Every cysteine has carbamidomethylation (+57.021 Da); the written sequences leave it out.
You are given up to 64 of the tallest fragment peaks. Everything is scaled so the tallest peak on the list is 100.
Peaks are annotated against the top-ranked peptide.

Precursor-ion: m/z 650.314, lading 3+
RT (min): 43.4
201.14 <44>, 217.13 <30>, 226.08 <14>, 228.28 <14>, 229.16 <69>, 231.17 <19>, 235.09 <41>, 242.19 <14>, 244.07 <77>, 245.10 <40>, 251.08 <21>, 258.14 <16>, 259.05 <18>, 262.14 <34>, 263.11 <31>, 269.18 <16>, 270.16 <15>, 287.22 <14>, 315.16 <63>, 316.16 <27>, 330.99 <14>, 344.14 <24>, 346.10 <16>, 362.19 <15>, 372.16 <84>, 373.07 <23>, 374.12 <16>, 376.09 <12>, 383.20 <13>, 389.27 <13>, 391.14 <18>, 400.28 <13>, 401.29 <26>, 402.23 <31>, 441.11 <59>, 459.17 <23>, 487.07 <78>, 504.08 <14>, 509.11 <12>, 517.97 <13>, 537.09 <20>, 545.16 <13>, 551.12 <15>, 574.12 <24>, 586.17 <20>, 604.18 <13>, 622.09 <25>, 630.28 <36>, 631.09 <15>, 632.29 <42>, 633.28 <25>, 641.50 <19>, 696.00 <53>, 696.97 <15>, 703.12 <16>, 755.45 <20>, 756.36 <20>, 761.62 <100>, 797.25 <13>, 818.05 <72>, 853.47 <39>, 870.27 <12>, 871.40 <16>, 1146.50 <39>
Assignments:
| m/z | ion |
|---|---|
| 262.14 | y2 +DK |
| 391.14 | y3 +E |
| 504.08 | y4 +L |
| 641.50 | y5 +H |
| 797.25 | y6 +R |
| 1146.50 | y9 +SFD |
| 574.12 | y9^2+ |
| 630.28 | y10^2+ +L |
| 696.00 | y11^2+ +M |
| 761.62 | y12^2+ +M |
| 818.05 | y13^2+ +I |
| 853.47 | y14^2+ +A |
| 244.07 | b3 +GGE |
| 315.16 | b4 +A |
| 402.23 | b8^2+ |
| 226.08 | b3-H2O |
Rank 1: GGEAIMMLSFDRHLEDK
Probability correct: 99%
Molecular formula: C83H133N23O27S2
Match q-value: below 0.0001
Protein match: D-3-phosphoglycerate dehydrogenase (serA, P35136)
Order not shown by the fragments: G1-E3, S9-D11, D16-K17

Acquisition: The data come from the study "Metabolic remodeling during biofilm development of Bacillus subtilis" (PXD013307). Organism of origin: Bacillus subtilis subsp. subtilis NCIB 3610 = ATCC 6051 = DSM 10. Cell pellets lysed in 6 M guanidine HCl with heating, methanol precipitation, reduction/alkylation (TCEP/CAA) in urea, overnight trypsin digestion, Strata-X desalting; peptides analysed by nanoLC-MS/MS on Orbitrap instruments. Digest: trypsin. Fragmentation by HCD. Fragment masses are of low resolution, good to about 0.5 m/z.